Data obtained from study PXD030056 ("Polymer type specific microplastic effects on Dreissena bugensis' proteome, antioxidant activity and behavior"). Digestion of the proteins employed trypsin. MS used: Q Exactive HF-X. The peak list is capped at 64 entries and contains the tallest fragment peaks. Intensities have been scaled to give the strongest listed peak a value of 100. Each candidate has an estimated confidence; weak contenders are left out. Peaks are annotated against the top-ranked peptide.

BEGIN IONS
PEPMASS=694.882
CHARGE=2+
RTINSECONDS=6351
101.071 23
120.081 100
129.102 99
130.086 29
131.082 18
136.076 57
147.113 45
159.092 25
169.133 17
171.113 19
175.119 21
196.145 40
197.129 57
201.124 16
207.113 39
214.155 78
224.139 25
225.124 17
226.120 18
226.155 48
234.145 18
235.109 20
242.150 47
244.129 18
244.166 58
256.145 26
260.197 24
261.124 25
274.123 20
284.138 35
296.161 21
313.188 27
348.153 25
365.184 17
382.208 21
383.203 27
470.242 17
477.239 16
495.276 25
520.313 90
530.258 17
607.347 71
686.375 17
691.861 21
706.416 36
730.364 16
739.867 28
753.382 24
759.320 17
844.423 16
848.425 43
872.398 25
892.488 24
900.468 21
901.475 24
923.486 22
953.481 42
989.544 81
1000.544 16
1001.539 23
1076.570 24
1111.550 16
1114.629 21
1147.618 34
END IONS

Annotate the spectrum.
ion	m/z
y1 +K	147.113
y2 +I	260.197
y4 +PY	520.313
y5 +S	607.347
y6 +V	706.416
y7 +W	892.488
y8 +P	989.544
y8++	495.276
y9 +S	1076.570
y10 +A	1147.618
b2 +QL	242.150
b3 +A	313.188
y1-H2O	129.102
y1-NH3	130.086
b2-H2O	224.139
b2-NH3	225.124
b3-NH3	296.161
b4-H2O	382.208
b10-H2O	1111.550
a1	101.071
a2	214.155
precursor-NH3++	686.375
PW-CO internal	256.145
PY internal	261.124
PW internal	284.138
SPY internal	348.153
SPWV internal	470.242
imm. Y	136.076
imm. W	159.092

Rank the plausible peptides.
QLASPWVSPYIK
Probability: 0.99

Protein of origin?
Coiled-coil domain-containing protein 22 homolog (DPMN_115673, A0A9D4KMD1, Dreissena polymorpha), residues 431 to 442.

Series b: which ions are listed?
b2 and b3.

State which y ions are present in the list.
y1, y2, y4, y5, y6, y7, y8, y9 and y10.